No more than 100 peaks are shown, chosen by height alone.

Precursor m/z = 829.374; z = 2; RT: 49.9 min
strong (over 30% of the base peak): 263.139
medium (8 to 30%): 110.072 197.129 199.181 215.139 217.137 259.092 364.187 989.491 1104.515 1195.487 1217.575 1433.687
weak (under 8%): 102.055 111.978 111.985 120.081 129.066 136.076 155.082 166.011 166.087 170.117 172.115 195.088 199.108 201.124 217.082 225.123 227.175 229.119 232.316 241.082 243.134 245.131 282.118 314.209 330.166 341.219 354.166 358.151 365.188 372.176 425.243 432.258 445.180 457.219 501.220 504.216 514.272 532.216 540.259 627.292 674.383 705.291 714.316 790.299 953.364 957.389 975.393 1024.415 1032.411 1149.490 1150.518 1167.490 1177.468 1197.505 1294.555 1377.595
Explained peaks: 102.06 is a(1) | 110.07 is imm(H) | 120.08 is imm(F) | 136.08 is imm(Y) | 166.09 is y(1) | 195.09 is int. HG | 199.11 is int. TP | 201.12 is int. VT | 215.14 is a(2) | 225.12 is b(2)-H2O | 241.08 is int. EE-H2O | 243.13 is b(2) | 259.09 is int. EE | 263.14 is y(2) | 282.12 is int. SHG | 354.17 is b(3)-H2O | 358.15 is int. HGY | 364.19 is y(3) | 365.19 is y(3) M+1 | 372.18 is b(3) | 445.18 is int. SHGY | 457.22 is int. HGYV | 501.22 is b(4) | 957.39 is b(8)-H2O | 1167.49 is a(10) | 1177.47 is b(10)-H2O | 1195.49 is b(10) | 1294.56 is b(11) | 1377.60 is b(12)-H2O
Best candidate: EIEEYSSHGYVTPF
Estimated probability: 99%
Could also be: -
Modified residues: none | Chemical formula: C76H104N16O26 | Calculated monoisotopic mass: 1656.7308 Da | Share of listed intensity explained: 60% | Bond coverage: 7 of 13 | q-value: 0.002 | Specificity: one end was not made by the enzyme | Stretches of unproven order: E1-I2, Y5-Y10

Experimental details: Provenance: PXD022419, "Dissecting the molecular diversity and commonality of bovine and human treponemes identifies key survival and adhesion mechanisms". The sample: organism: Treponema pedis; material: cell pellet. Digestion of the proteins employed trypsin. These spectra were measured on Q Exactive.